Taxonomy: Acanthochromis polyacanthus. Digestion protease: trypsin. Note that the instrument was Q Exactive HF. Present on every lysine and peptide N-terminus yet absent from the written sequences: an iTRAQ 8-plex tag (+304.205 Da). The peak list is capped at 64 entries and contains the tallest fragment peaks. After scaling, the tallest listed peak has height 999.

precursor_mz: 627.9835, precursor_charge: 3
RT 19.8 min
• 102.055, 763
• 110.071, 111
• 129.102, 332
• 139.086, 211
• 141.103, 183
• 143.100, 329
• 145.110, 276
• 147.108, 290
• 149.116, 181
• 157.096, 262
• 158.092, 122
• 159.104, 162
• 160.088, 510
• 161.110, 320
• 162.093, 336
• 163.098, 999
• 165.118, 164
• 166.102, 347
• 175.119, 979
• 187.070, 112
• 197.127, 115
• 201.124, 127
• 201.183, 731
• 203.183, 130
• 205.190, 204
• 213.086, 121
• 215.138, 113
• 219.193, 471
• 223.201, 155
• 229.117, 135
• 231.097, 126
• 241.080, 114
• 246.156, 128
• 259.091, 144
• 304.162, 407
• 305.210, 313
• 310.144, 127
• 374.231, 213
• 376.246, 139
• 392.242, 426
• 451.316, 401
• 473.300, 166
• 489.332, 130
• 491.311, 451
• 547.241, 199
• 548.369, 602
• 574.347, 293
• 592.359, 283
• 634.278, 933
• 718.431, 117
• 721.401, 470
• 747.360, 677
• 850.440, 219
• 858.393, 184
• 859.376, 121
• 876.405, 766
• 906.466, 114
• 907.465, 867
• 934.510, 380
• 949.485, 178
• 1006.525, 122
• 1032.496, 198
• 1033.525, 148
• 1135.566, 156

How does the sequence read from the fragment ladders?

Given a precursor m/z of 627.9835 and a charge of 3+, the neutral mass equals 1880.929 Da.

For the y series, read from the C-terminus and start from water plus a proton (19.018):
y1 175.119: +156.101 = R
y2 304.162: +129.043 = E
y4 547.241: +243.079 = maybe D + Q, or E + N; order not shown
y5 634.278: +87.037 = S
y6 747.360: +113.082 = L/I
y7 876.405: +129.045 = E
y? 1032.496: +156.091 = maybe R, or G + V; order not shown
Gap between the last y ion and the whole peptide (MH+): 849.44 = a gap (residues unknown)

Reading from the N-terminal end, the b series starts at a proton (1.007):
b1 392.242: +391.235 = S with the terminal +304.21
b2 491.311: +99.069 = V
b3 592.359: +101.048 = T
b4 721.401: +129.042 = E
b5 850.440: +129.039 = maybe E
b6 907.465: +57.025 = G
b7 1006.525: +99.060 = V
b8 1135.566: +129.041 = E

Sequence with mass gaps: SVTE[gap 129.039]GVELS[gap 243.079]ER. L = Leu or Ile.

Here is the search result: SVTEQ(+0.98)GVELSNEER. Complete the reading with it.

Q(+0.98) weighs 129.043, for the gap of 129.039.
NE weighs 243.086, for the gap of 243.079.
Calculated mass 1880.927 Da; observed 1880.929 Da.

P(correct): 0.99
What each peak is: 175.119 y1; 304.162 y2; 547.241 y4; 634.278 y5; 747.360 y6; 876.405 y7; 1032.496 y9; 392.242 b1; 491.311 b2; 592.359 b3; 721.401 b4; 850.440 b5; 907.465 b6; 1006.525 b7; 1135.566 b8; 158.092 y1-NH3; 858.393 y7-H2O; 859.376 y7-NH3; 473.300 b2-H2O; 574.347 b3-H2O; 129.102 internal GV-CO; 157.096 internal GV; 187.070 internal Q(+0.98)G; 201.124 internal VT; 213.086 internal TE-H2O; 229.117 internal VE; 231.097 internal TE; 241.080 internal EQ(+0.98)-H2O; 259.091 internal EQ(+0.98); 102.055 immonium E; 305.210 tag ion